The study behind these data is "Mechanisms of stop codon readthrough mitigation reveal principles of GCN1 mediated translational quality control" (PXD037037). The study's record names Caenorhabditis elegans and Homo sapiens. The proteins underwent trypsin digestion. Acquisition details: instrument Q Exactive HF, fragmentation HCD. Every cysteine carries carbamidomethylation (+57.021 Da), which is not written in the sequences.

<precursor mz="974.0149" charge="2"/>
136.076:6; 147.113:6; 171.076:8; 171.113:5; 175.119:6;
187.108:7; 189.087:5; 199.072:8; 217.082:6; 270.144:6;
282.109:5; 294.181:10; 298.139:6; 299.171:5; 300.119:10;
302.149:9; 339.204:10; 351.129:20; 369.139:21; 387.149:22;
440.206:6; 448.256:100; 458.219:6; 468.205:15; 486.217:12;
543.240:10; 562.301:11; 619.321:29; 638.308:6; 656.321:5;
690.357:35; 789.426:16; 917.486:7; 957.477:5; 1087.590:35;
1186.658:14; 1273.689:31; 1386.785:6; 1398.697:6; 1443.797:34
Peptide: ESTSVGLSVLGQVAGNPGFK
Est. probability: 99%
Alternatives: none found
PTMs: none; Monoisotopic mass: 1946.0109 Da; Matched intensity: 78%; Cleavages seen: 14 of 19; From protein: Peptidase M16 N-terminal domain-containing protein (ucr-2.2, Q22370); Taxon: Caenorhabditis elegans; Neutral mass: 1946.015 Da; Order taken from the database: E1-S2, T3-V5, L10-G11, P17-G18
Annotated peaks:
  147.113 y1
  294.181 y2
  448.256 y4
  562.301 y5
  619.321 y6
  690.357 y7
  789.426 y8
  917.486 y9
  1087.590 y11
  1186.658 y12
  1273.689 y13
  1386.785 y14
  1443.797 y15
  217.082 b2
  957.477 y10-17
  199.072 b2-18
  300.119 b3-18
  387.149 b4-18
  486.217 b5-18
  543.240 b6-18
  656.321 b7-18
  189.087 a2
  171.113 int(GL)
  187.108 int(SV)
  299.171 int(LGQ)
  302.149 int(PGF)